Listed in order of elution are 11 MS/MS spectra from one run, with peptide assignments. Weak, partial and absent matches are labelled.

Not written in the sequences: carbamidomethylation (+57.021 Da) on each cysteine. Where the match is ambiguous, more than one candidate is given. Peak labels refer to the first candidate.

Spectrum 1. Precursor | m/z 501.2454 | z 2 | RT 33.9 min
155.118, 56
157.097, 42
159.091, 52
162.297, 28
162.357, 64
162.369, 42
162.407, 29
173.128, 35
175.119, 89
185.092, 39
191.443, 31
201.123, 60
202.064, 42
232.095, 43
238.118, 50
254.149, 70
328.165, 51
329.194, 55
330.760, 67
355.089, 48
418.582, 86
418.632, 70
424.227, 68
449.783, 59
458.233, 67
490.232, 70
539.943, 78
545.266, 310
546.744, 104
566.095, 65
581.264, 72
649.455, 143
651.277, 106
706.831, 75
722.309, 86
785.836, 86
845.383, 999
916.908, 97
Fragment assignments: [(175.119, "y1 +R"), (329.194, "y3 +GP"), (458.233, "y4 +E"), (545.266, "y5 +S"), (845.383, "y8 +GGW"), (157.097, "b2 +GV"), (159.091, "immonium W")]
First choice: GVGGWSEGPR, probability 65%; or something unlisted, probability 35%

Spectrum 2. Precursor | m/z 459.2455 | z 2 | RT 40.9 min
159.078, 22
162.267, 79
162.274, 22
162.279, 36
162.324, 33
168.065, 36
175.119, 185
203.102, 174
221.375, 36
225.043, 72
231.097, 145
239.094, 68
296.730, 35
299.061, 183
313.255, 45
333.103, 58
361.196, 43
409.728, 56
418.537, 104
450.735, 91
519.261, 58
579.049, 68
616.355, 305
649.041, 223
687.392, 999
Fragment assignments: [(175.119, "y1 +R"), (361.196, "y2 +W"), (616.355, "y5 +GVV"), (687.392, "y6 +A"), (231.097, "b2 +TE"), (203.102, "a2"), (450.735, "precursor-NH3 2+")]
First choice: TEAGVVWR, probability 65%; or something unlisted, probability 35%

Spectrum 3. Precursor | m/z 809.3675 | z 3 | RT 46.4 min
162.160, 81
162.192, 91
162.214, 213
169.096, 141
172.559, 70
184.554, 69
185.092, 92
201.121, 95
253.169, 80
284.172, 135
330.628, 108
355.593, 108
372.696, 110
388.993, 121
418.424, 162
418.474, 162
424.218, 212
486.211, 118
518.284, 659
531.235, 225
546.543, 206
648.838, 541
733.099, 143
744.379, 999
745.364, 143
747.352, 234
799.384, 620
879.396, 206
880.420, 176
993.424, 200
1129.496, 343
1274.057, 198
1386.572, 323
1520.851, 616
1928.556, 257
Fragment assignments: [(284.172, "y2 +HK"), (518.284, "y4 +PH"), (744.379, "y6 +PE"), (372.696, "y6 2+"), (1386.572, "y12"), (1129.496, "y20 2+"), (169.096, "b2 +AP"), (799.384, "b8"), (424.218, "b5-H2O"), (185.092, "int. PS")]
First choice: APSSVDLEIQSEGTST(ph)PEPHHK, probability 50%; or APSSVDLEIQSEGTS(ph)TPEPHHK, probability 20%; or APSSVDLEIQSEGT(ph)STPEPHHK, probability 10%; or APSSVDLEIQS(ph)EGTSTPEPHHK, probability 10%

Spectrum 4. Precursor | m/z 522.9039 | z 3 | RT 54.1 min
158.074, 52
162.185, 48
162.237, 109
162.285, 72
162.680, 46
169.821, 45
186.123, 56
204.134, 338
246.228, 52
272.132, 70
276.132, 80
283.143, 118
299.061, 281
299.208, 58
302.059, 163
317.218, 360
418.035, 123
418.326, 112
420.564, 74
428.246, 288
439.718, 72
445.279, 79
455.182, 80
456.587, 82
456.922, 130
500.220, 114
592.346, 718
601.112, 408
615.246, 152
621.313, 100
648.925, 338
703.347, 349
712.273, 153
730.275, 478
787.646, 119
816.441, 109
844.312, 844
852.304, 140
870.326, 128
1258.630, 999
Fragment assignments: no assignments
First choice: unassigned

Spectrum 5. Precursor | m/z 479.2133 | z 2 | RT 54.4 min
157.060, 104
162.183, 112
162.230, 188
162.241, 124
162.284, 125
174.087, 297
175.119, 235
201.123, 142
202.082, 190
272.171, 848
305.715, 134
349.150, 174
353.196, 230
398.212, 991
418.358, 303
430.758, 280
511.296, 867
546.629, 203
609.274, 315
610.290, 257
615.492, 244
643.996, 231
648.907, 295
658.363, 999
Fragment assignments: [(175.119, "y1 +R"), (272.171, "y2 +P"), (609.274, "y5 +LGS(ph)"), (202.082, "b2 +NS"), (349.150, "b3 +F"), (398.212, "y4-H3PO4"), (511.296, "y5-H3PO4"), (658.363, "y6-H3PO4"), (174.087, "a2")]
First choice: NSFLGS(ph)PR, probability 90%
Precursor error: +0.4 ppm
Intensity explained: 62%

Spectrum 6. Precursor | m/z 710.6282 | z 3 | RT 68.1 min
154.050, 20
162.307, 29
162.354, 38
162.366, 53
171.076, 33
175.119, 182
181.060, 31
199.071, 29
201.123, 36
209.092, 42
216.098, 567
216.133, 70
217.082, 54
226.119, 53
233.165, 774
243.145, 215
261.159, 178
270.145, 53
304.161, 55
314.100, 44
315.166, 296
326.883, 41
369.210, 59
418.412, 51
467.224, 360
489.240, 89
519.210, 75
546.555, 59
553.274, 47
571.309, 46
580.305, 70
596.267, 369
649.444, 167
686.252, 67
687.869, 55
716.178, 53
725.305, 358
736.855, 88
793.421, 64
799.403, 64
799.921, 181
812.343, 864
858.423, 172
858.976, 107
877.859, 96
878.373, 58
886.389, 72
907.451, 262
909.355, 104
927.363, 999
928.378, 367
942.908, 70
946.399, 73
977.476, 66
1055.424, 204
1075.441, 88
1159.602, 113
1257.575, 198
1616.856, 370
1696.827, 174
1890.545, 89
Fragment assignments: no assignments
First choice: no reliable match

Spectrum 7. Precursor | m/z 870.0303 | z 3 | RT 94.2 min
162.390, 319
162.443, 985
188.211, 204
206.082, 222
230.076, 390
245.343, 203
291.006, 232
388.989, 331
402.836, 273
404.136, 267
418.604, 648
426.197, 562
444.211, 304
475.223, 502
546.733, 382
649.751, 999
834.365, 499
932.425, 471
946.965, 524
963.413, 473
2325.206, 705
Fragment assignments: no assignments
First choice: not identified

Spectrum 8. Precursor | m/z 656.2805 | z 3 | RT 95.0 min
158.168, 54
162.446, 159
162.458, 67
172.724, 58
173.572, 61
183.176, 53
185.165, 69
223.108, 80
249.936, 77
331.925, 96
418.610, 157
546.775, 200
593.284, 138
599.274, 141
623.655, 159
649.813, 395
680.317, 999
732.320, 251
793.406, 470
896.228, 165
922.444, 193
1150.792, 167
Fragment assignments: [(593.284, "y5"), (680.317, "y6 +S"), (793.406, "y7 +L"), (922.444, "y8 +E"), (732.320, "b7-H3PO4"), (223.108, "a2")]
First choice: SYSS(ph)PDISQELSTETSR, probability 55%; or S(ph)YSSPDISQELSTETSR, probability 20%; or SYS(ph)SPDISQELSTETSR, probability 15%; or something unlisted, probability 10%

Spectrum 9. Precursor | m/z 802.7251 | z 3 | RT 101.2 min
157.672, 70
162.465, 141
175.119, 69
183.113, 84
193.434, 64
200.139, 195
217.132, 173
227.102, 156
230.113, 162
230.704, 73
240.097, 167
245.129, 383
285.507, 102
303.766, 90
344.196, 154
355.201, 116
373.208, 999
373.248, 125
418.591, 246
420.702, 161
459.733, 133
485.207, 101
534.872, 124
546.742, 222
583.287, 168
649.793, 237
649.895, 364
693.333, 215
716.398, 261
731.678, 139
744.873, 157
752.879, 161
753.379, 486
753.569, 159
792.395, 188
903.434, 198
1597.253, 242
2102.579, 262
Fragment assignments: no assignments
First choice: not identified

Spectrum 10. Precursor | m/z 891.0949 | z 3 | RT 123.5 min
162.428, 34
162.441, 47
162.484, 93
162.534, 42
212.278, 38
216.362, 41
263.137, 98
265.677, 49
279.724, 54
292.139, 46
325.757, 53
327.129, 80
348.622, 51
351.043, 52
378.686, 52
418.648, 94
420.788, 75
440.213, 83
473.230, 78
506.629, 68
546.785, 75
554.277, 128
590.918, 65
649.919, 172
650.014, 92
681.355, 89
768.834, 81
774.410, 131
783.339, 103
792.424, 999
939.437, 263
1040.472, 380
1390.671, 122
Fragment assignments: no assignments
First choice: no reliable match

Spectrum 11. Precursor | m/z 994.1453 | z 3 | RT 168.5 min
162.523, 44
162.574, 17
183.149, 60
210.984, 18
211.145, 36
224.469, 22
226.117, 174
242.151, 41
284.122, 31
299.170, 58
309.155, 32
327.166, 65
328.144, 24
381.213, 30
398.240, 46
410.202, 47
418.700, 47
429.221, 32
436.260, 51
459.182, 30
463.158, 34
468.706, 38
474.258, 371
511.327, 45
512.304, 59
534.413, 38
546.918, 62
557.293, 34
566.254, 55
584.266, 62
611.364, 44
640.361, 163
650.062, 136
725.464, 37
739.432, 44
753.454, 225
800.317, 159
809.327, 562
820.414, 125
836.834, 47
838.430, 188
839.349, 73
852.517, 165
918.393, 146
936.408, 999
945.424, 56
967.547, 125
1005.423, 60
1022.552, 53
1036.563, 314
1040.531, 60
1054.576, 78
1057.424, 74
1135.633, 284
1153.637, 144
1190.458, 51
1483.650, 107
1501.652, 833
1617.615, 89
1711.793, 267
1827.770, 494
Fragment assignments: [(474.258, "y4"), (328.144, "y5 2+ +T(ph)"), (839.349, "y7 +PS"), (936.408, "y8 +P"), (468.706, "y8 2+"), (1190.458, "y10 +SS(ph)"), (242.151, "b2 +IQ"), (299.170, "b3 +G"), (398.240, "b4 +V"), (511.327, "b5 +L"), (640.361, "b6 +E"), (753.454, "b7 +L"), (852.517, "b8 +V"), (967.547, "b9 +D"), (1054.576, "b10 +S"), (557.293, "y5-H3PO4"), (838.430, "y8-H3PO4"), (918.393, "y8-H2O"), (1005.423, "y9-H3PO4"), (381.213, "b4-NH3"), (1036.563, "b10-H2O"), (183.149, "int. IP-CO"), (211.145, "int. IP"), (226.117, "int. PQ"), (463.158, "int. PPST(ph)")]
First choice: IQGVLELVDSIPLPQSTSS(ph)PPST(ph)PTEK, probability 75%; or IQGVLELVDSIPLPQSTSS(ph)PPS(ph)TPTEK, probability 10%; or IQGVLELVDSIPLPQSTS(ph)SPPST(ph)PTEK, probability 5%

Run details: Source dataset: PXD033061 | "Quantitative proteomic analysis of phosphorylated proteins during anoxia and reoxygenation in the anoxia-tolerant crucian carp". The sample under study is from Carassius carassius. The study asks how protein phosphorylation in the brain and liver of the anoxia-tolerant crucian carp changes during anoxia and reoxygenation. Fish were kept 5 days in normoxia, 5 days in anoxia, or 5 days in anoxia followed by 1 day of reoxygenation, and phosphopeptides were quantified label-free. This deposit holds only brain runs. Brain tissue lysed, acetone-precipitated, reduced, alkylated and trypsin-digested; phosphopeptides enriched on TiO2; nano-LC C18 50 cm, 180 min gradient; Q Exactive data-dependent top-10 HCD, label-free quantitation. Peptides were generated by digestion with trypsin. The peptides were measured on Q Exactive.